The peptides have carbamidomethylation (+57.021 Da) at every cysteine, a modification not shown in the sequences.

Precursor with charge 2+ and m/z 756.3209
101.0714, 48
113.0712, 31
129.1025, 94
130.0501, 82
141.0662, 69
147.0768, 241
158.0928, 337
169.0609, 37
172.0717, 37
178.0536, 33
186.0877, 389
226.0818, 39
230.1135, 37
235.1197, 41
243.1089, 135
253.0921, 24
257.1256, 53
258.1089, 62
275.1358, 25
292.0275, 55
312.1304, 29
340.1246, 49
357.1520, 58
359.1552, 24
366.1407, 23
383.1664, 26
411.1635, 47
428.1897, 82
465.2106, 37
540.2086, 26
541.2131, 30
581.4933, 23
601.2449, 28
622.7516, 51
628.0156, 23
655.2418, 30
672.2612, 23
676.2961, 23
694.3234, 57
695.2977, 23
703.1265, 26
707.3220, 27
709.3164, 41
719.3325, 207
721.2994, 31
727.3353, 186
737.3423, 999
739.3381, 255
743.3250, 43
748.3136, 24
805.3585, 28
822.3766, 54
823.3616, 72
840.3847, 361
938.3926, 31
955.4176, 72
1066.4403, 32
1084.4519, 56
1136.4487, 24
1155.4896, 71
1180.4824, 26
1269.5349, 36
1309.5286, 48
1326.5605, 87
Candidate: NAGNAEDPHTETQQ
Confidence in the match: confident, 99%
Modified residues: none | Chemical formula: C59H90N20O27 | Calculated mass: 1510.6284 Da | Error: -0.8 ppm | Bonds covered: 10 of 13 | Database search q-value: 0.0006 | Organism: Homo sapiens | Precursor neutral mass: 1510.627 Da | Cleavage: one end was not made by the enzyme
Peak identities:
m/z 101.0714: immonium Q
m/z 130.0501: y1-NH3
m/z 147.0768: y1
m/z 158.0928: a2
m/z 169.0609: b2-NH3
m/z 172.0717: int GN
m/z 186.0877: b2
m/z 226.0818: b3-NH3
m/z 230.1135: int TQ
m/z 235.1197: int PH
m/z 243.1089: b3
m/z 257.1256: y2-H2O
m/z 258.1089: y2-NH3
m/z 275.1358: y2
m/z 340.1246: b4-NH3
m/z 357.1520: b4
m/z 359.1552: y3-NH3
m/z 411.1635: b5-NH3
m/z 428.1897: b5
m/z 465.2106: int PHTE
m/z 540.2086: b6-NH3
m/z 655.2418: b7-NH3
m/z 672.2612: b7
m/z 743.3250: y6
m/z 822.3766: y7-H2O
m/z 823.3616: y7-NH3
m/z 840.3847: y7
m/z 938.3926: y8-NH3
m/z 955.4176: y8
m/z 1066.4403: y9-H2O
m/z 1084.4519: y9
m/z 1136.4487: b11
m/z 1155.4896: y10
m/z 1269.5349: y11
m/z 1309.5286: y12-NH3
m/z 1326.5605: y12

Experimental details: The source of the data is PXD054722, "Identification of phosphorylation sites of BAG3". The sample material stems from Homo sapiens. Anti-FLAG immunoprecipitation of BAG3-FLAG, SDS-PAGE, band excision, in-gel trypsin digestion; EASY-nLC 1000 nanoLC, homemade C18 column, Q Exactive Plus DDA (top 20), phospho-S/T/Y search in Proteome Discoverer 2.4. Protease: trypsin. The peptide ions were fragmented by HCD.